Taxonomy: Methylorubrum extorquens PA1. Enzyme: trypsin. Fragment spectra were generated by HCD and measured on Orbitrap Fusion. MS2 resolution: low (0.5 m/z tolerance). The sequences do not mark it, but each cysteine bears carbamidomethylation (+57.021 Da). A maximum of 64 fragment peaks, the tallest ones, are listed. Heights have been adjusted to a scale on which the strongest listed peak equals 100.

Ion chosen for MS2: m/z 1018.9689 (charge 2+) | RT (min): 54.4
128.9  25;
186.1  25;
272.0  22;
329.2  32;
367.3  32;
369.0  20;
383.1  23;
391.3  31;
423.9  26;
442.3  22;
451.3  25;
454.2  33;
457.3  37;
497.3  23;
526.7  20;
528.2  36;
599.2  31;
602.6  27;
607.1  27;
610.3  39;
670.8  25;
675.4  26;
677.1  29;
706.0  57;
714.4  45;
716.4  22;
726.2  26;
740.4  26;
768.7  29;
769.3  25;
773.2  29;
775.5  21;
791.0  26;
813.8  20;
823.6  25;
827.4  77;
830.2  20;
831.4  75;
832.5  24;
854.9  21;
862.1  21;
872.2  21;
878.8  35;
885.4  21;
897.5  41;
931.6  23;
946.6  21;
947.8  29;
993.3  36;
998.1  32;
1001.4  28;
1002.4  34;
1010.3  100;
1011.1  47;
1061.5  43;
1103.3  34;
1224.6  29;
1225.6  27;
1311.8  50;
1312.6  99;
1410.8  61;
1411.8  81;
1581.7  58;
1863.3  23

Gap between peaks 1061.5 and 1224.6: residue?
The difference is 163.1, which corresponds to tyrosine (Y), residue mass 163.1.

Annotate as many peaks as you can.
186.1: b2; 369.0: b4-NH3; 391.3: y3; 457.3: b5; 497.3: b6-NH3; 528.2: y4; 610.3: b7-NH3; 675.4: y5; 706.0: y12 2+; 726.2: b8; 791.0: y14 2+; 831.4: y7; 832.5: y7 isotope; 862.1: y16 2+; 946.6: y8; 1010.3: prec-H2O 2+; 1061.5: y9; 1224.6: y10; 1225.6: y10 isotope; 1311.8: y11; 1410.8: y12

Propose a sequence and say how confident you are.
GQEAAGIVSYDDGVFHSER
Match probability: 99%
Runners-up: none